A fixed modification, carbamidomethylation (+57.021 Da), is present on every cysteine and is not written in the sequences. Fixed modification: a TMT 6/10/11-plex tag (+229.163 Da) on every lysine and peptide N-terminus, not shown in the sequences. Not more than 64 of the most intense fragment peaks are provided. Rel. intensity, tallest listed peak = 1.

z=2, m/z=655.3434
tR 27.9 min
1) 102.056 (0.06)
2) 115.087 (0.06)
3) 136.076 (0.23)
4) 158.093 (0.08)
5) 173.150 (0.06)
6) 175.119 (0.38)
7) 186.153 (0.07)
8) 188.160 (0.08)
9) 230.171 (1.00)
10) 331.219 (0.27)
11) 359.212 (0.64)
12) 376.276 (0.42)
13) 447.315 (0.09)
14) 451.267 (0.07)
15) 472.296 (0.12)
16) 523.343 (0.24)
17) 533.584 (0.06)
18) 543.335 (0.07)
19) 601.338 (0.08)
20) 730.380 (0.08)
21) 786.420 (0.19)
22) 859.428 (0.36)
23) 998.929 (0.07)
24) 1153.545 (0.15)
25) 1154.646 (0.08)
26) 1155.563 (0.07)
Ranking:
  ELEEEYLR (very strong, 99%)
Modifications: only the fixed ones
Calculated mass: 1308.6764 Da
Mass error: -3.2 ppm
Share of listed intensity explained: 66%
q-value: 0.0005
Protein: Coactosin-like protein (cotl1, Q6PFT7)
Protein positions: 119-126
Observed mass: 1308.672 Da
Order taken from the database: Y6-L7
Identified fragments: 175.119 [y_1], 451.267 [y_3], 359.212 [b_1], 472.296 [b_2], 601.338 [b_3], 730.380 [b_4], 859.428 [b_5], 158.093 [y_1-NH3], 331.219 [a_1], 102.056 [Imm-E], 136.076 [Imm-Y], 230.171 [intact tag]

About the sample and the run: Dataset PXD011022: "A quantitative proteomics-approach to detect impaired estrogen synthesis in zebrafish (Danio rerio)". In terms of species, the sample is from Danio rerio. Conditions of this sample: material: testis; time: 21 days exposure. Proteins were subjected to digestion with trypsin. Instrument: Q Exactive.